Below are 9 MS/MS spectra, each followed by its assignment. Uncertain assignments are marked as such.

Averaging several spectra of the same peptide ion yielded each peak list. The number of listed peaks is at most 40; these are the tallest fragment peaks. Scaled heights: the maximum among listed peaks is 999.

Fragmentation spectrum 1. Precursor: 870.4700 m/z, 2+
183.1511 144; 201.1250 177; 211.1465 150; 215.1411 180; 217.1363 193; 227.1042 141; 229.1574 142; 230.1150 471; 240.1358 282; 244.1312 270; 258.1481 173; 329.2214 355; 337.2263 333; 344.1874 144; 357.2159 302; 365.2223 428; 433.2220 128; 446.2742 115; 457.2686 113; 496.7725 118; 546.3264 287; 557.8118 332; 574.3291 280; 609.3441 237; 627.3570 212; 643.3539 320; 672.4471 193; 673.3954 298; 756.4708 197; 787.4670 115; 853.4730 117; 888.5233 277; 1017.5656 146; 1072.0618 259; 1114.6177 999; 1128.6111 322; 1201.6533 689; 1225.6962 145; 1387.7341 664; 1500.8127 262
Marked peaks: 446.2742 -> y4, 672.4471 -> y6 +LL, 787.4670 -> y7 +D, 888.5233 -> y8 +T, 1017.5656 -> y9 +E, 1114.6177 -> y10 +P, 557.8118 -> y10^2, 1201.6533 -> y11 +S, 1387.7341 -> y12 +W, 1500.8127 -> y13 +I, 240.1358 -> b2 +E[-18.0106]K, 227.1042 -> internal PE
Proposed sequence: E[-18.0106]KIWSPETDLLLASR, near certain

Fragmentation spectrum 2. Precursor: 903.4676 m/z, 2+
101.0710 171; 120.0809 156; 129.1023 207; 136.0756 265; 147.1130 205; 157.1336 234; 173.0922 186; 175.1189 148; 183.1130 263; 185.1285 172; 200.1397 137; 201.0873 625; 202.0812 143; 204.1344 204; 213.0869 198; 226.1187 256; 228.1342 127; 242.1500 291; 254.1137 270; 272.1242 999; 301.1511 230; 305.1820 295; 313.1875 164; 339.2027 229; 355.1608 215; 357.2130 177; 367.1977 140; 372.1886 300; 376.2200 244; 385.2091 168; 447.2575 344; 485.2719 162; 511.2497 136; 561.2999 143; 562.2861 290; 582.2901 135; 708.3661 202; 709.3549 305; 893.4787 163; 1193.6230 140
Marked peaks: 147.1130 -> y1 +K, 204.1344 -> y2 +G, 305.1820 -> y3 +T, 376.2200 -> y4 +A, 447.2575 -> y5 +A, 562.2861 -> y6 +N[+0.9840], 709.3549 -> y7 +F, 893.4787 -> y9 +AI, 201.0873 -> b2 +EA, 272.1242 -> b3 +A, 385.2091 -> b4 +I, 129.1023 -> y1-H2O, 254.1137 -> b3-H2O, 367.1977 -> b4-H2O, 173.0922 -> a2, 357.2130 -> a4, 157.1336 -> internal AI-CO, 185.1285 -> internal AI, 200.1397 -> internal QV-CO, 228.1342 -> internal QV, 242.1500 -> internal IQ, 301.1511 -> internal AATG, 313.1875 -> internal AIQ, 101.0710 -> imm Q, 120.0809 -> imm F
Proposed sequence: EAAIQVSN[+0.9840]VAIFN[+0.9840]AATGK, likely; alternatively EAAIQ[+0.9840]VSNVAIFN[+0.9840]AATGK, long shot

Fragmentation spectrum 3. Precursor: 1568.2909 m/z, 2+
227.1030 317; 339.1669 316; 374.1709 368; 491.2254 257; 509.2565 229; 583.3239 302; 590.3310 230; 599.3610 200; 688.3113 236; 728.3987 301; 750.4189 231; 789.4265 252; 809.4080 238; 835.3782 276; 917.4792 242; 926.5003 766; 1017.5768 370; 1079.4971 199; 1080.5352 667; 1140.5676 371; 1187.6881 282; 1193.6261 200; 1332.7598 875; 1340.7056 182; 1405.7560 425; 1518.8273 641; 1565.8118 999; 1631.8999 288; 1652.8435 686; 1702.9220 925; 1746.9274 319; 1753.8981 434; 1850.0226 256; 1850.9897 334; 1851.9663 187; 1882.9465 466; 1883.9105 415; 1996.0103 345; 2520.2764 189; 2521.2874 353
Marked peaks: 590.3310 -> y6, 789.4265 -> y8 +AQ, 917.4792 -> y9 +Q, 1080.5352 -> y10 +Y, 1193.6261 -> y11 +I, 1340.7056 -> y12 +F, 1565.8118 -> y14 +PQ, 1652.8435 -> y15 +S, 1753.8981 -> y16 +T, 1882.9465 -> y17 +E, 1996.0103 -> y18 +L, 339.1669 -> b3 +E[-18.0106]LN, 1140.5676 -> b10, 491.2254 -> internal YQAQ, 599.3610 -> internal PFQLL, 728.3987 -> internal PFQLLE
Proposed sequence: E[-18.0106]LNSTQPFQLLETSPQFIYQAQSGLTGR, very likely

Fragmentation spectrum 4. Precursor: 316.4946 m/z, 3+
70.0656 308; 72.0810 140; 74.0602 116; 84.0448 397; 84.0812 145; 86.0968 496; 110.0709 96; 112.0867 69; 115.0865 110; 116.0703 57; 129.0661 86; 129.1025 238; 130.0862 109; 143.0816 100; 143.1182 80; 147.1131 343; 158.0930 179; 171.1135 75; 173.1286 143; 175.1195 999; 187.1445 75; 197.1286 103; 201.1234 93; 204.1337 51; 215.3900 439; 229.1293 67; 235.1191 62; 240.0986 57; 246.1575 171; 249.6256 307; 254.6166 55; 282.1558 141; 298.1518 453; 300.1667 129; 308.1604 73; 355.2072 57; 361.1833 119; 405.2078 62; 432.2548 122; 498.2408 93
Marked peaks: 175.1195 -> y1 +R, 246.1575 -> y2 +A, 361.1833 -> y3 +D, 498.2408 -> y4 +H, 249.6256 -> y4^2, 298.1518 -> y5^2 +P, 240.0986 -> b2 +E[-18.0106]Q, 158.0930 -> y1-NH3, 229.1293 -> y2-NH3, 84.0448 -> a1, 235.1191 -> internal PH, 70.0656 -> imm P, 86.0968 -> imm L/I, 110.0709 -> imm H, 112.0867 -> imm R-NH3
Proposed sequence: E[-18.0106]QIPHDAR, near certain

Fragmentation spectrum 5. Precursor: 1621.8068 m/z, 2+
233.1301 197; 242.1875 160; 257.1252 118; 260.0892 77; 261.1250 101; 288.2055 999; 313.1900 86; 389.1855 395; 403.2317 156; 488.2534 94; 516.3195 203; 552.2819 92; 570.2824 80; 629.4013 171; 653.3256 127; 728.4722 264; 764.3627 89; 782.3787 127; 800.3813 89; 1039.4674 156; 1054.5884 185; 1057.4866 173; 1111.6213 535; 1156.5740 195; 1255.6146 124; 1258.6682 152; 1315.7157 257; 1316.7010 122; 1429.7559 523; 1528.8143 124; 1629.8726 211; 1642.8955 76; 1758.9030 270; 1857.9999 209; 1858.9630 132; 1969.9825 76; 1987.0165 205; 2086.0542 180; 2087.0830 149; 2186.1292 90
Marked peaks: 288.2055 -> y2 +IR, 403.2317 -> y3 +D, 516.3195 -> y4 +L, 629.4013 -> y5 +I, 728.4722 -> y6 +V, 1054.5884 -> y9 +PND, 1111.6213 -> y10 +G, 1258.6682 -> y11 +F, 1315.7157 -> y12 +G, 1858.9630 -> y17, 2087.0830 -> y19 +VE, 2186.1292 -> y20 +V, 570.2824 -> b5, 800.3813 -> b7 +TE, 1057.4866 -> b9 +QE, 1156.5740 -> b10 +V, 1255.6146 -> b11 +V, 1969.9825 -> y18-H2O, 552.2819 -> b5-H2O, 653.3256 -> b6-H2O, 782.3787 -> b7-H2O, 1039.4674 -> b9-H2O, 257.1252 -> internal QQ, 313.1900 -> internal IAQ, 1316.7010 -> y12+i
Proposed sequence: EIAQQTEQEVVEVETVN[+0.9840]GFGPNDVILDIR, very likely; alternatively EIAQQTEQ[+0.9840]EVVEVETVNGFGPNDVILDIR, long shot

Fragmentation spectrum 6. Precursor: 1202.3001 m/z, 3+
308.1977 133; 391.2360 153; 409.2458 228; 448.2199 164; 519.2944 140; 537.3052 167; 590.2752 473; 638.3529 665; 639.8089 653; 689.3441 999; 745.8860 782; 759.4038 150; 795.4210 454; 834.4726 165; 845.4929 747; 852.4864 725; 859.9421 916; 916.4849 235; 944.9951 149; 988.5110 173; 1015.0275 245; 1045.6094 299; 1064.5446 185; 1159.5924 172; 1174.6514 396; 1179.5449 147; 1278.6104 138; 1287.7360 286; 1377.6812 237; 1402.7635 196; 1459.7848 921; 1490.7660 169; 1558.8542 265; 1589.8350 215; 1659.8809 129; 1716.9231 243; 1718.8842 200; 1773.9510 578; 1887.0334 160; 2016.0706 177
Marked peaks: 845.4929 -> y7, 1045.6094 -> y9 +SL, 1174.6514 -> y10 +E, 1287.7360 -> y11 +I, 1402.7635 -> y12 +D, 1459.7848 -> y13 +G, 1558.8542 -> y14 +V, 1716.9231 -> y16 +GT, 1773.9510 -> y17 +G, 1887.0334 -> y18 +I, 2016.0706 -> y19 +E, 1179.5449 -> b11, 590.2752 -> b11^2, 1278.6104 -> b12 +V, 639.8089 -> b12^2, 1377.6812 -> b13 +V, 689.3441 -> b13^2, 1490.7660 -> b14 +L, 745.8860 -> b14^2, 1589.8350 -> b15 +V, 795.4210 -> b15^2, 1718.8842 -> b16 +E, 859.9421 -> b16^2, 916.4849 -> b17^2 +I, 944.9951 -> b18^2 +G, 1159.5924 -> b23^2, 1015.0275 -> b20-H2O^2
Proposed sequence: ERVLEGGEGHDVVLVEIGGTVGDIESLPFLEAIR, near certain

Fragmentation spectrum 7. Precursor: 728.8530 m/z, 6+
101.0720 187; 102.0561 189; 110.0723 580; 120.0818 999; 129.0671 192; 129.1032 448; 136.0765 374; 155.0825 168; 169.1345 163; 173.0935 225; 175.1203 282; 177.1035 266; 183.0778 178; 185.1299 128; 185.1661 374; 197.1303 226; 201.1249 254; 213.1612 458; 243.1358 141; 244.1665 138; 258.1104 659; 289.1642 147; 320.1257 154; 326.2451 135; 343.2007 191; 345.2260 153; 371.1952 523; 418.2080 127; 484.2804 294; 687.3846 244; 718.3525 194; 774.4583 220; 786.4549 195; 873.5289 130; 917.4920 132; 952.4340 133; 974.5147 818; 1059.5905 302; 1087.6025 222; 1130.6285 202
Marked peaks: 175.1203 -> y1 +R, 289.1642 -> y2 +N, 418.2080 -> y3 +E, 718.3525 -> y7, 952.4340 -> y17^2, 258.1104 -> b3 +EAG, 183.0778 -> b2-H2O, 102.0561 -> a1, 173.0935 -> a2, 129.0671 -> internal AG, 185.1661 -> internal LV-CO, 201.1249 -> internal LS, 213.1612 -> internal LV, 243.1358 -> internal EL, 320.1257 -> internal GFD, 101.0720 -> imm Q, 110.0723 -> imm H, 120.0818 -> imm F, 136.0765 -> imm Y
Proposed sequence: EAGFDLVELHSAHGYLLHQFLSPSSNHRTDQYGGSVENR, toss-up

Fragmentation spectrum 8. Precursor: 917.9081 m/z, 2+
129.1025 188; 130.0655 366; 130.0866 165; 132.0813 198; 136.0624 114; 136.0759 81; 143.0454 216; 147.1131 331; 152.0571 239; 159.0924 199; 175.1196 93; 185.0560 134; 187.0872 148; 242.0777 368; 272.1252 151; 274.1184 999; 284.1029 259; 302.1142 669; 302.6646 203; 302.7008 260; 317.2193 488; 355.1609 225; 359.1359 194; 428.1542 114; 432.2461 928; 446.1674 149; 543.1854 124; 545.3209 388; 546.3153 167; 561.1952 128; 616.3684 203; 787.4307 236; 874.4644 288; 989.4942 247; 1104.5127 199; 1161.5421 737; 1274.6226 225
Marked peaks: 147.1131 -> y1 +K, 317.2193 -> y3 +GI, 432.2461 -> y4 +N[+0.9840], 616.3684 -> y6 +AI, 787.4307 -> y8 +GN, 874.4644 -> y9 +S, 989.4942 -> y10 +D, 1104.5127 -> y11 +D, 1161.5421 -> y12 +G, 1274.6226 -> y13 +L, 302.1142 -> b2 +DW, 359.1359 -> b3 +G, 446.1674 -> b4 +S, 561.1952 -> b5 +D, 129.1025 -> y1-H2O, 130.0866 -> y1-NH3, 284.1029 -> b2-H2O, 428.1542 -> b4-H2O, 543.1854 -> b5-H2O, 274.1184 -> a2, 159.0924 -> imm W
Proposed sequence: DWGSDLGDDSGNAIN[+0.9840]GIK, near certain

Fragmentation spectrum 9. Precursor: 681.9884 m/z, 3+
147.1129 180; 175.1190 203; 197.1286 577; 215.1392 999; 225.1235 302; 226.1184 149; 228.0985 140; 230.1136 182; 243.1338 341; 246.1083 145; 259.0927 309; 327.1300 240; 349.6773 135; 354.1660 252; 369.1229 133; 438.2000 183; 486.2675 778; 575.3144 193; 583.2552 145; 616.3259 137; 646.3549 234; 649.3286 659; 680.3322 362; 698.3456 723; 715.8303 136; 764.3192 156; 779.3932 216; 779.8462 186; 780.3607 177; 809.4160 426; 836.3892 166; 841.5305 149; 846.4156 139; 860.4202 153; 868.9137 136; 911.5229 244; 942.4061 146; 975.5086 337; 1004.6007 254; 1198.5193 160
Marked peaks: 147.1129 -> y1 +K, 575.3144 -> y5, 646.3549 -> y6 +A, 809.4160 -> y7 +Y, 259.0927 -> b2 +EE
Proposed sequence: EEVPDN[+0.9840]PPNEIYATAQQK, likely; alternatively EEVPDNPPN[+0.9840]EIYATAQQK, long shot

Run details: Species sampled: Escherichia coli. The fragments were produced by HCD.